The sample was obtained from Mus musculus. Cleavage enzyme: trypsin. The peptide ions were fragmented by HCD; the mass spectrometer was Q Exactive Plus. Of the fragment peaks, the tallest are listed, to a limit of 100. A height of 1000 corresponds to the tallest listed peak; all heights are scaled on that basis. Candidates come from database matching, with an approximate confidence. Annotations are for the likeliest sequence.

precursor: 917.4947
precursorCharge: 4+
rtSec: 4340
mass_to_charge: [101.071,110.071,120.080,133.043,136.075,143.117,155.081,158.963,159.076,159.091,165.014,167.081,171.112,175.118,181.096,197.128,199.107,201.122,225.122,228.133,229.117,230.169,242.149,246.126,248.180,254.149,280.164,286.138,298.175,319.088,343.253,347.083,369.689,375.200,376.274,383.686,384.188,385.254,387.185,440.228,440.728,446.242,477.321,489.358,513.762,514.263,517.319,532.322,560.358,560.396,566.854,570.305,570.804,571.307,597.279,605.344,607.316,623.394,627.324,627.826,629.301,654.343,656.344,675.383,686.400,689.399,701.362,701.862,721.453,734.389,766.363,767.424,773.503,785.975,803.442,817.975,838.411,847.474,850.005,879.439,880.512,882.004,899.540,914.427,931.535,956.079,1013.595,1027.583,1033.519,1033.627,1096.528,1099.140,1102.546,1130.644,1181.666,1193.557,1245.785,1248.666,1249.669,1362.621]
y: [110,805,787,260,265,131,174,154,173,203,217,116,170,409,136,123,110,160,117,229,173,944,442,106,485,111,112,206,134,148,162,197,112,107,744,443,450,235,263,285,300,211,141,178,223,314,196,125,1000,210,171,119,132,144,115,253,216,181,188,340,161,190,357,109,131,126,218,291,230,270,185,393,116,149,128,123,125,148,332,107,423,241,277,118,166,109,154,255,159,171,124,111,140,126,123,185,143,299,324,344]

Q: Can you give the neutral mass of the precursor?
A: 3665.950 Da = 4 × (m/z − 1.00728).

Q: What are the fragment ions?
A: 175.118 is y1 +R, 385.254 is y3 +PL, 1033.627 is y7, 517.319 is y7^2, 566.854 is y8^2 +V, 1245.785 is y9 +L, 623.394 is y9^2, 817.975 is y12^2 +EM[+15.9949]I, 882.004 is y13^2 +Q, 931.535 is y14^2 +V, 1130.644 is y18^2, 242.149 is b2 +LQ, 607.316 is b5 +VEH, 803.442 is b7 +PV, 1033.519 is b9 +TE, 1193.557 is b10 +C[+57.0215], 597.279 is b10^2, 785.975 is y12-64^2, 850.005 is y13-64^2, 899.540 is y14-64^2, 225.122 is b2-17, 280.164 is int(PVT-18), 286.138 is int(GLD), 298.175 is int(PVT), 387.185 is int(TGLD), 101.071 is Imm-Q, 110.071 is Imm-H, 133.043 is Imm-C(cam), 136.075 is Imm-Y, 230.169 is intact tag

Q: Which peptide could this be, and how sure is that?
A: LQVEHPVTEC[+57.0215]ITGLDLVQEM[+15.9949]ILVAK[+229.1629]GYPLR
Confidence: very high, 99%
Close rivals: -

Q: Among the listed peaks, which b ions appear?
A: b2, b5, b7, b9 and b10.